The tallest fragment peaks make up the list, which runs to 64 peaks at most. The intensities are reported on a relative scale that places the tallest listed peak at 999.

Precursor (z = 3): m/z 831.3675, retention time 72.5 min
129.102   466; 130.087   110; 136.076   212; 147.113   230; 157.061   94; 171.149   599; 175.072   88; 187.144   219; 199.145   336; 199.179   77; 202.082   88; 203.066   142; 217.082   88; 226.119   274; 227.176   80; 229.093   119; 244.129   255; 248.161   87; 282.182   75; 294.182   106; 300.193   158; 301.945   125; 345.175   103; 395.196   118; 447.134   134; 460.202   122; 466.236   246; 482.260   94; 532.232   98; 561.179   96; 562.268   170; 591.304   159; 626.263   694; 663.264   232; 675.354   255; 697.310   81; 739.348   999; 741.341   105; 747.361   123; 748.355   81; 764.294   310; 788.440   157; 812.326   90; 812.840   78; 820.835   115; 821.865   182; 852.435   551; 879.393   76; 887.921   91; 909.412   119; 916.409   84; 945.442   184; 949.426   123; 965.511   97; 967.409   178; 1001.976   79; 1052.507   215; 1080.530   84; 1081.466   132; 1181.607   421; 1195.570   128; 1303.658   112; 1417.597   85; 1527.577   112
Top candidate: SDPTDHNSINSEDDLLLC(+57.02)AM(+15.99)TK, 0.99
Modified residues: carbamidomethylation on C18 and oxidation on M20
Molecular formula: C100H162N28O42S2
Calculated mass: 2491.0843 Da
Share of listed intensity explained: 45%
Bond coverage: 13 of 21
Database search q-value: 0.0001
Residues whose order the peaks leave open: S1-D2, P3-I9, S11-E12
Marked peaks:
147.11 → y1
248.16 → y2
395.20 → y3
466.24 → y4
626.26 → y5
739.35 → y6
852.44 → y7
965.51 → y8
1080.53 → y9
1195.57 → y10
203.07 → b2
967.41 → b9
1081.47 → b10
1527.58 → b14
764.29 → b14^2
820.84 → b15^2
129.10 → y1-H2O
130.09 → y1-NH3
562.27 → y5-CH4SO
812.33 → b15-NH3^2
175.07 → a2
447.13 → SEDD internal

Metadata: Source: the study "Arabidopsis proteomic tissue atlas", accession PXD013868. Species sampled: Arabidopsis thaliana. enzyme=trypsin. Instrument: Q Exactive HF; fragmentation: HCD.